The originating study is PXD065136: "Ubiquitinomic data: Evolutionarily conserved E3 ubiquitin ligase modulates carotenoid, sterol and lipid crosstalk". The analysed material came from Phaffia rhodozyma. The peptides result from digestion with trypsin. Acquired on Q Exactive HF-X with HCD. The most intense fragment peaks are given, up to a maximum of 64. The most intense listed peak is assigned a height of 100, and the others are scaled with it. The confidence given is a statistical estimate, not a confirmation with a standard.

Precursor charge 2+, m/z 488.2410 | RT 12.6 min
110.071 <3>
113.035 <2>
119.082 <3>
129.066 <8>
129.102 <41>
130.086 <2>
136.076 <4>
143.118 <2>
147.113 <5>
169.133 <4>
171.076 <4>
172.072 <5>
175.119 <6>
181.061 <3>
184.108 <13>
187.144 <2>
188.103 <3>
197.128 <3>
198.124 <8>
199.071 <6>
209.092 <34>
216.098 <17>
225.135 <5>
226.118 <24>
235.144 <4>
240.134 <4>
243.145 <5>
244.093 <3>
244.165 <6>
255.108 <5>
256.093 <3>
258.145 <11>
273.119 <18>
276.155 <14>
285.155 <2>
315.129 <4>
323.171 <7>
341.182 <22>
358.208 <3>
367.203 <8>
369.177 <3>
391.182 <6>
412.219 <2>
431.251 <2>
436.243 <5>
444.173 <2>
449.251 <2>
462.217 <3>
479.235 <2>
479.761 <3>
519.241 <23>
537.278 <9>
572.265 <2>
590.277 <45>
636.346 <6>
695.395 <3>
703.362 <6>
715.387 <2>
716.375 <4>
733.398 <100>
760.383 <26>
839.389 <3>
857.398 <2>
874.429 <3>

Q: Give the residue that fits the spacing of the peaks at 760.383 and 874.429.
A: The observed gap, 114.046, agrees with the residue mass of asparagine (N), 114.043.

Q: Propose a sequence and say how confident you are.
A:
- TNGLAGADEK (prob. 99%)

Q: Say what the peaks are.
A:
* 129.102 = y1-H2O
* 130.086 = y1-NH3
* 147.113 = y1
* 188.103 = a2
* 199.071 = b2-NH3
* 216.098 = b2
* 244.093 = int. GAD
* 255.108 = b3-H2O
* 256.093 = b3-NH3
* 258.145 = y2-H2O
* 273.119 = b3
* 276.155 = y2
* 285.155 = int. NGL
* 315.129 = int. AGAD
* 369.177 = b4-NH3
* 391.182 = y3
* 462.217 = y4
* 479.235 = prec-H2O++
* 519.241 = y5
* 572.265 = y6-H2O
* 590.277 = y6
* 703.362 = y7
* 760.383 = y8
* 857.398 = y9-NH3
* 874.429 = y9

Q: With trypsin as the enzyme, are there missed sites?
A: No missed cleavages.

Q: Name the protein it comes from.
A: Uncharacterized protein (A0A0F7SM82), residues 112 to 121.

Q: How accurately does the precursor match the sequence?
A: theoretical_mz=488.2407; error=+0.6 ppm.